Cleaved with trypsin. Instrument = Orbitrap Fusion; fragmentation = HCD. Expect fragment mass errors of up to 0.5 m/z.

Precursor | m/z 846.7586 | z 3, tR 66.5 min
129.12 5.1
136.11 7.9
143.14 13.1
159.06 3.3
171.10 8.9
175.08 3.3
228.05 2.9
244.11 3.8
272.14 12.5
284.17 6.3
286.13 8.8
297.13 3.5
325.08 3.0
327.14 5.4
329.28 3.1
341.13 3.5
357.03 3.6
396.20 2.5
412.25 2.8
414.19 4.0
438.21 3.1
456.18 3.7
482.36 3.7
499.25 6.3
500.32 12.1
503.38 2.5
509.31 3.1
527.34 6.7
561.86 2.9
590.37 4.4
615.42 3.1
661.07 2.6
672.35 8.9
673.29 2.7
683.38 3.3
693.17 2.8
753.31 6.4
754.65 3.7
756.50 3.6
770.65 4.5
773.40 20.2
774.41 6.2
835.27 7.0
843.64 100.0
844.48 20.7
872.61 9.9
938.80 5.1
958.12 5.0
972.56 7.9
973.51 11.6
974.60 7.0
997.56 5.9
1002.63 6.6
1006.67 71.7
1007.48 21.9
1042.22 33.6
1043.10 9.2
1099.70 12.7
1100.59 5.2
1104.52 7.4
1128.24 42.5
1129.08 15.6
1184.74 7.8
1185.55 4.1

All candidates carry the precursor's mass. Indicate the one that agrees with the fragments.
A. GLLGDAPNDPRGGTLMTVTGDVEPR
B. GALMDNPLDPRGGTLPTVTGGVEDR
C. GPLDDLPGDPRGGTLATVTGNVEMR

A, namely GLLGDAPNDPRGGTLMTVTGDVEPR.

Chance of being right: 0.99
Ion assignments: y1 175.08, y2 272.14, y4 500.32, y5 615.42, y6 672.35, y7 773.40, y8 872.61, y9 973.51, y10 1104.52, y16²⁺ 843.64, y18²⁺ 958.12, y19²⁺ 1006.67, y20²⁺ 1042.22, y21²⁺ 1099.70, y22²⁺ 1128.24, y23²⁺ 1184.74, b2 171.10, b3 284.17, b5 456.18, b6 527.34, y4-H2O 482.36, y19-H2O²⁺ 997.56, b5-H2O 438.21, b6-H2O 509.31, a2 143.14, y6 iso1 673.29, y9 iso1 974.60